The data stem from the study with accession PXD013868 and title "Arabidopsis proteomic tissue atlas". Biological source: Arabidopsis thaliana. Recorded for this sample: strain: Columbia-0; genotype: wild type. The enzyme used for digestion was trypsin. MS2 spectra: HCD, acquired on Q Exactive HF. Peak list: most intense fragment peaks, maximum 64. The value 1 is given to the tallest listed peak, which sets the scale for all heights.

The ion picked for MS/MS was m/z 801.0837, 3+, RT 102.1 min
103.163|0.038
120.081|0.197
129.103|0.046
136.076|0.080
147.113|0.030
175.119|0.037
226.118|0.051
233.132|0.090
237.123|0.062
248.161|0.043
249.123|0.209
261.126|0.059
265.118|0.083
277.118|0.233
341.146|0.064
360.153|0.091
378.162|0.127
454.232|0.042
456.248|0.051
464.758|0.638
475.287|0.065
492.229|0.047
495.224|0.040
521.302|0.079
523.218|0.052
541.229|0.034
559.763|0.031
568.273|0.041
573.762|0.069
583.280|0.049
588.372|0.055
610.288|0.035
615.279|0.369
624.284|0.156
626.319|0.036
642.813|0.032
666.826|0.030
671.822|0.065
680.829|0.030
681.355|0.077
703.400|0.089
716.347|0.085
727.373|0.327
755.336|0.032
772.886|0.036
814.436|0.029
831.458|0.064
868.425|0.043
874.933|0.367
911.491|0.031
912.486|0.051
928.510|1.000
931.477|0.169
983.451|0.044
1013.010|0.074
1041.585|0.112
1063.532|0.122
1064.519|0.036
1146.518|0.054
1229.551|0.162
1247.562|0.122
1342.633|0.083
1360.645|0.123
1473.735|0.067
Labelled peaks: 147.113 (y1 +K), 248.161 (y2 +T), 475.287 (y4 +NL), 588.372 (y5 +I), 703.400 (y6 +D), 831.458 (y7 +Q), 928.510 (y8 +P), 464.758 (y8 2+), 1041.585 (y9 +L), 521.302 (y9 2+), 261.126 (b2 +M(ox)L), 755.336 (b6), 868.425 (b7 +I), 983.451 (b8 +D), 492.229 (b8 2+), 1146.518 (b9 +Y), 573.762 (b9 2+), 1247.562 (b10 +T), 624.284 (b10 2+), 1360.645 (b11 +L), 680.829 (b11 2+), 1473.735 (b12 +L), 129.103 (y1-H2O), 814.436 (y7-NH3), 911.491 (y8-NH3), 456.248 (y8-NH3 2+), 1229.551 (b10-H2O), 615.279 (b10-H2O 2+), 1342.633 (b11-H2O), 671.822 (b11-H2O 2+), 233.132 (a2), 226.118 (int(PQ)), 237.123 (int(YT-CO)), 265.118 (int(YT)), 341.146 (int(PQD)), 454.232 (int(LPQD)), 495.224 (int(EDLH)), 568.273 (int(PQDIN)), 681.355 (int(PQDINL)), 136.076 (imm. Y)
Peptide candidates:
1. M(ox)LEDLHIDYTLLPQDINLTK: 99%
Modified residues: oxidation on M1
Elemental formula: C107H173N25O35S
Calculated mass: 2400.2247 Da
Precursor mass error: +1.9 ppm
Explained intensity: 64%
Bond coverage: 14 of 19
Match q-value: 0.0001
Precursor neutral mass: 2400.229 Da